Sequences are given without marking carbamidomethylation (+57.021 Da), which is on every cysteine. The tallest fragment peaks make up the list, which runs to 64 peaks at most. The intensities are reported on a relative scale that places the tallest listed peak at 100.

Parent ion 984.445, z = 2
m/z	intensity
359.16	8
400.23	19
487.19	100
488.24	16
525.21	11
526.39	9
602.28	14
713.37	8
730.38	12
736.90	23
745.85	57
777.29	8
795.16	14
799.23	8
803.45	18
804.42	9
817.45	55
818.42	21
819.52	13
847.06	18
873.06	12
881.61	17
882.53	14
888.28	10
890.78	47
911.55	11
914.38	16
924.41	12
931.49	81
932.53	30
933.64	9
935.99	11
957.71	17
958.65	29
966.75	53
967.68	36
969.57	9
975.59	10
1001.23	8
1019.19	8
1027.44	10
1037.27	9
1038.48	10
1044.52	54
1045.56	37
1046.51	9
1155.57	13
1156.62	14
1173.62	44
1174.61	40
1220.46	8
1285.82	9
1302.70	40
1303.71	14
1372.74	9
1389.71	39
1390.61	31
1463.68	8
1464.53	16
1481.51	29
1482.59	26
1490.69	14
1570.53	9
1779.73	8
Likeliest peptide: STSSDTSEELNSQDSPRK
Est. probability: 0.99
Chemical formula: C76H126N24O37 | Monoisotopic mass: 1966.8716 Da | Observed mass: 1966.875 Da | Order taken from the database: S1-T2, P16-R17
Explained peaks: 400.23: y3; 487.19: y4; 602.28: y5; 730.38: y6; 817.45: y7; 931.49: y8; 1044.52: y9; 1173.62: y10; 1302.70: y11; 1389.71: y12; 1490.69: y13; 745.85: y13++; 803.45: y14++; 847.06: y15++; 1779.73: y16; 890.78: y16++; 795.16: b8; 924.41: b9; 1037.27: b10; 1481.51: b14; 911.55: b17++; 713.37: y6-NH3; 799.23: y7-H2O; 914.38: y8-NH3; 1155.57: y10-H2O; 1156.62: y10-NH3; 1372.74: y12-NH3; 881.61: y16-H2O++; 777.29: b8-H2O; 1019.19: b10-H2O; 1220.46: b12-H2O; 1463.68: b14-H2O; 1464.53: b14-NH3; 975.59: precursor-H2O++; 488.24: y4 M+1; 818.42: y7 M+1; 932.53: y8 M+1; 1045.56: y9 M+1; 1174.61: y10 M+1; 1303.71: y11 M+1; 1390.61: y12 M+1; 1482.59: b14 M+1

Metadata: Sample species: Canis lupus familiaris. Sample conditions: strain: MDCK; material: extracellular vesicles from conditioned medium; medium: MEM with 5% exosome-depleted FBS; extract: ultracentrifugation pellet, tryptic digest. Digestion: trypsin. For these measurements the instrument was LTQ Orbitrap Elite. The fragment scans are low resolution (about ±0.5 m/z).